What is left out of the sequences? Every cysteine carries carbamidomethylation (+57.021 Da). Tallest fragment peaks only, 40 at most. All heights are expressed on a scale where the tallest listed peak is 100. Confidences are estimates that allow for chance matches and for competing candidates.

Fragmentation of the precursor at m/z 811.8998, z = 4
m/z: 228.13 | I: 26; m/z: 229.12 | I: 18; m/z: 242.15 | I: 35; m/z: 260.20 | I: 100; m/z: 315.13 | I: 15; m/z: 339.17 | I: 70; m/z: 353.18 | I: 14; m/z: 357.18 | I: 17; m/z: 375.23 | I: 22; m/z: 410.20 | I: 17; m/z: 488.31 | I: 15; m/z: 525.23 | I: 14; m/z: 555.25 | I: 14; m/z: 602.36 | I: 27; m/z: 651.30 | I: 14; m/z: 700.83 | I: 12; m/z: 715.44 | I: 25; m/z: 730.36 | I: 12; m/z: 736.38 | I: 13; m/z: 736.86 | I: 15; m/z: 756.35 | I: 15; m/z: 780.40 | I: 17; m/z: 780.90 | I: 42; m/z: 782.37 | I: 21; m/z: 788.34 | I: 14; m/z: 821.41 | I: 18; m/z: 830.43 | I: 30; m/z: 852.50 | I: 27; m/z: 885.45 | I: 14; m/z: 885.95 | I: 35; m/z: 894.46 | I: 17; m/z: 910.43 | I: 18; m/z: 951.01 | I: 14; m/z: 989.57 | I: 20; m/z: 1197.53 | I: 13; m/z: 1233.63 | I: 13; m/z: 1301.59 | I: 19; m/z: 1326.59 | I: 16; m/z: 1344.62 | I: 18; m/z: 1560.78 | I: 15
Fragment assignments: 260.20 y2 +LK, 375.23 y3 +D, 488.31 y4 +L, 602.36 y5 +N, 715.44 y6 +L, 852.50 y7 +H, 989.57 y8 +H, 1233.63 y10 +EN(+0.98), 1560.78 y13 +AQQ, 780.90 y13^2, 830.43 y14^2 +V, 894.46 y15^2 +Q, 951.01 y16^2 +L, 229.12 b2 +EV, 357.18 b3 +Q, 1344.62 b12, 736.38 y12-H2O^2, 736.86 y12-NH3^2, 821.41 y14-H2O^2, 885.45 y15-H2O^2, 885.95 y15-NH3^2, 339.17 b3-H2O, 410.20 b4-H2O, 525.23 b5-H2O, 782.37 b7-H2O, 910.43 b8-H2O, 1197.53 b11-H2O, 1326.59 b12-H2O, 228.13 int(VQ), 242.15 int(LQ), 315.13 int(QAD)
Ranking:
#1 EVQADKEQSEAELQVAQQEN(+0.98)HHLNLDLK - 90%
Chemical formula: C136H218N40O52
Matched intensity: 85%
Precursor neutral mass: 3243.570 Da
Residues whose order the peaks leave open: E1-V2, A4-E12, A16-Q18, E19-N20, L27-K28

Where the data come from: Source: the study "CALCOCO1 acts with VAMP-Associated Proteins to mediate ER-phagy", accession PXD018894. The sample under study is from Homo sapiens. The sample: strain: Flp-In T-REx HEK293; material: cell lysate; genotype: stable expression of EGFP-CALCOCO1; treatment: bait: EGFP-CALCOCO1; extract: GFP immunoprecipitate. The sample was digested using trypsin. These are HCD spectra acquired on Q Exactive.